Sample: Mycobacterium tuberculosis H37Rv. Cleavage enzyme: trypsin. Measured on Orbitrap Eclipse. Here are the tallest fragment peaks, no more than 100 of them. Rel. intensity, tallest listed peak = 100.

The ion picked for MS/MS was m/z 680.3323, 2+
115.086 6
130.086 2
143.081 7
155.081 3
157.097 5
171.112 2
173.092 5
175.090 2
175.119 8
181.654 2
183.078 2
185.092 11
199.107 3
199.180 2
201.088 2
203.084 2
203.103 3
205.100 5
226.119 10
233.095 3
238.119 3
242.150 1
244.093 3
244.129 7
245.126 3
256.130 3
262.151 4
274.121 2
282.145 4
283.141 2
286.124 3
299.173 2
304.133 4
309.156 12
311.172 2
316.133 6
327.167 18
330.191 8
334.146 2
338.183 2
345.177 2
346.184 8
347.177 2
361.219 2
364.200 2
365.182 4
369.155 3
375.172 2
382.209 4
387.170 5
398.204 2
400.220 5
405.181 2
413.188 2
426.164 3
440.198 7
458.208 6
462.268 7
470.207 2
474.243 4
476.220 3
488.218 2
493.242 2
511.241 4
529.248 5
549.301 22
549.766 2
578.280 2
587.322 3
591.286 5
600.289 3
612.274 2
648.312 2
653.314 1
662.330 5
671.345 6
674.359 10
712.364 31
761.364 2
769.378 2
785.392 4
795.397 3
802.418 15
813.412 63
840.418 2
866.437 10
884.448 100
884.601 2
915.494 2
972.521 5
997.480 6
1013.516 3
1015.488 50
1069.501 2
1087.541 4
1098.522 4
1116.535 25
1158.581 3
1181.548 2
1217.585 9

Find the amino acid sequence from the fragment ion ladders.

Precursor neutral mass is 1358.650 Da (m/z 680.3323, charge state 2+).

The y series goes from the C-terminus, and its starting value is water plus a proton (19.018):
y1 175.119: +156.101 = R
y2 262.151: +87.032 = S
y3 361.219: +99.068 = V
y4 462.268: +101.049 = T
y5 549.301: +87.033 = S
y6 712.364: +163.063 = Y
y7 813.412: +101.048 = T
y8 884.448: +71.036 = A
y9 1015.488: +131.040 = M
y10 1116.535: +101.047 = T
y11 1217.585: +101.050 = T
Mass difference, last y ion to MH+: 142.07 = a mass that would fit A + A

Beginning at a proton (1.007), read the b ions from the N-terminus:
b2 143.081: +142.074 = a mass that would fit A + A
b3 244.129: +101.048 = T
b4 345.177: +101.048 = T
b5 476.220: +131.043 = M
b 1098.522: +622.302 = a stretch that the mass alone does not identify
Gap from the last b ion to MH+ - H2O: 243.12 = a gap consistent with D + K, or R + S

Together the steps give [142.074]TTMATYSTVSR, with each open stretch written as its mass.

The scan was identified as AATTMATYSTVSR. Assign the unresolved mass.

142.074 = AA (calculated 142.074)
Whole peptide: calculated 1358.650 Da, measured 1358.650.

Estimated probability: 99%
Peak annotations: y1 at 175.119 | y2 at 262.151 | y3 at 361.219 | y4 at 462.268 | y5 at 549.301 | y6 at 712.364 | y7 at 813.412 | y8 at 884.448 | y9 at 1015.488 | y10 at 1116.535 | y11 at 1217.585 | b2 at 143.081 | b3 at 244.129 | b4 at 345.177 | b5 at 476.220 | b11 at 1098.522 | y2-17 at 245.126 | y7-18 at 795.397 | y7-18(2+) at 398.204 | y8-18 at 866.437 | y9-18 at 997.480 | y10-18(2+) at 549.766 | y11-18(2+) at 600.289 | b3-18 at 226.119 | b4-18 at 327.167 | b5-18 at 458.208 | b6-18 at 529.248 | a2 at 115.086 | int(AT-18) at 155.081 | int(AT) at 173.092 | int(MA-28) at 175.090 | int(TT-18) at 185.092 | int(MA) at 203.084 | int(TT) at 203.103 | int(TM-28) at 205.100 | int(TM) at 233.095 | int(TMA-18) at 286.124 | int(TMA) at 304.133 | int(TTM-18) at 316.133 | int(TTM) at 334.146 | int(ATTM) at 405.181
Further peaks fit a co-eluting peptide: EAADGIQSLQGNR/2 at m/z 679.84, with b2 at 201.088 | y3 at 346.184 | y4 at 474.243 | y5 at 587.322 | y6 at 674.359 | y7 at 802.418 | y9 at 972.521 | y11 at 1158.581